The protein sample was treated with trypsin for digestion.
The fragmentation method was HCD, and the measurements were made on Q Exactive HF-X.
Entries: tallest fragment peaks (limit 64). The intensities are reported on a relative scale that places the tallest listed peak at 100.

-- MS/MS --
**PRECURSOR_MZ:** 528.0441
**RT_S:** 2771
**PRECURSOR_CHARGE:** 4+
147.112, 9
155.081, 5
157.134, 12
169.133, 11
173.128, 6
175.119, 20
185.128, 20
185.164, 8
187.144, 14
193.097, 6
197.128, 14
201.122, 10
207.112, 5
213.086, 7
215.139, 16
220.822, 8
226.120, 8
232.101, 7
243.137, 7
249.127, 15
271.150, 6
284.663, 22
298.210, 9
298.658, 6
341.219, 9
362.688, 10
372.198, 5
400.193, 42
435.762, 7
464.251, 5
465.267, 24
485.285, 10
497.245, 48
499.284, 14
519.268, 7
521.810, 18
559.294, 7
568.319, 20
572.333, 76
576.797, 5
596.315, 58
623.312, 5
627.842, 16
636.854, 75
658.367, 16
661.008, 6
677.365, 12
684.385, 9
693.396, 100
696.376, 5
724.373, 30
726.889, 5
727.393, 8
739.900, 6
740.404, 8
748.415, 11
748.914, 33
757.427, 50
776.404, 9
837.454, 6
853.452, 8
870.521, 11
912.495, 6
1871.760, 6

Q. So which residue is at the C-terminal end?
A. Arginine, symbol R.

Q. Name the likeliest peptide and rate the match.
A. NREPVQLETLSIRGNNIR
Conf.: confident, 99%

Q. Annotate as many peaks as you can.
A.
y1	175.119
y8²⁺	465.267
y9²⁺	521.810
y10²⁺	572.333
y11²⁺	636.854
y12²⁺	693.396
y13²⁺	757.427
b2	271.150
b3	400.193
b4	497.245
b4²⁺	249.127
b5	596.315
b5²⁺	298.658
b6	724.373
b6²⁺	362.688
b7	837.454
y8-NH3	912.495
y11-H2O²⁺	627.842
y12-H2O²⁺	684.385
y13-H2O²⁺	748.415
y13-NH3²⁺	748.914
a3	372.198
a5	568.319
a6	696.376
internal-PV-CO	169.133
internal-LS-CO	173.128
internal-TL-CO	187.144
internal-PV	197.128
internal-LS	201.122
internal-TL	215.139
internal-VQL	341.219